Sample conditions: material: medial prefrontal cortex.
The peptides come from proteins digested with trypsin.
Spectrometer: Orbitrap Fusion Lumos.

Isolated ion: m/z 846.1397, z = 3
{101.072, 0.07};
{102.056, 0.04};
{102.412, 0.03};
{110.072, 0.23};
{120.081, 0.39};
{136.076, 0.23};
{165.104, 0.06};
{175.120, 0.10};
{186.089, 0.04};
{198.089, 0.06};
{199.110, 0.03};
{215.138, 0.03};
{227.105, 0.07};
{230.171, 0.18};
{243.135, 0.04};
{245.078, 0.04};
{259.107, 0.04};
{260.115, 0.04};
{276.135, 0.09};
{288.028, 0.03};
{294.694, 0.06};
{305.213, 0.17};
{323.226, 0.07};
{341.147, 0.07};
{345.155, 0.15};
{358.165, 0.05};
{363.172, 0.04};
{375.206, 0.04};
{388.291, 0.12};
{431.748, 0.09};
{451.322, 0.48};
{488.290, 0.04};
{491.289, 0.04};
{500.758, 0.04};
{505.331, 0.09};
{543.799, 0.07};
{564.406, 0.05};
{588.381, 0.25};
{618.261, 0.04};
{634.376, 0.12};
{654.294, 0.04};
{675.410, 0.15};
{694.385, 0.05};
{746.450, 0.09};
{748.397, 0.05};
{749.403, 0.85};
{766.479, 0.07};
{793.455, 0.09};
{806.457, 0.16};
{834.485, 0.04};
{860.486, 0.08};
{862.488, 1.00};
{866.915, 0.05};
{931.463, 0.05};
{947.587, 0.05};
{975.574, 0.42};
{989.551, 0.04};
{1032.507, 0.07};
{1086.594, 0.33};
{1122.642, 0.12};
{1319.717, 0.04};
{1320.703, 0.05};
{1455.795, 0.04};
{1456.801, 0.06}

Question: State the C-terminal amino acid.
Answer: Lysine [K].

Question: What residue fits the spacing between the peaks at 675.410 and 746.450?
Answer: gap=71.040; residue=alanine (A); residue mass=71.037

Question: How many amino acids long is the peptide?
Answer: 17 amino acid residues.

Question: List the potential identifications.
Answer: [TMTpro]-SLEDLIFQSLPENASHK[TMTpro] [very high]

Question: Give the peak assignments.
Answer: b_5 at 862.488, b_4 at 749.403, y_1 at 451.322, b_6 at 975.574, immonium F at 120.081, y_7 at 1086.594, y_2 at 588.381, immonium H at 110.072, y_3 at 675.410, b_7 at 1122.642, b_3 at 634.376, b_2 at 505.331, y_4 at 746.450, FQ internal at 276.135, immonium Q at 101.072, PE internal at 227.105, PEN internal at 341.147, y_7++ at 543.799, y_2++ at 294.694, b_9-NH3 at 1320.703, LED internal at 358.165, NA internal at 186.089, ED internal at 245.078, b_9-H2O at 1319.717, LE internal at 243.135, immonium E at 102.056, PE-CO internal at 199.110, LE-CO internal at 215.138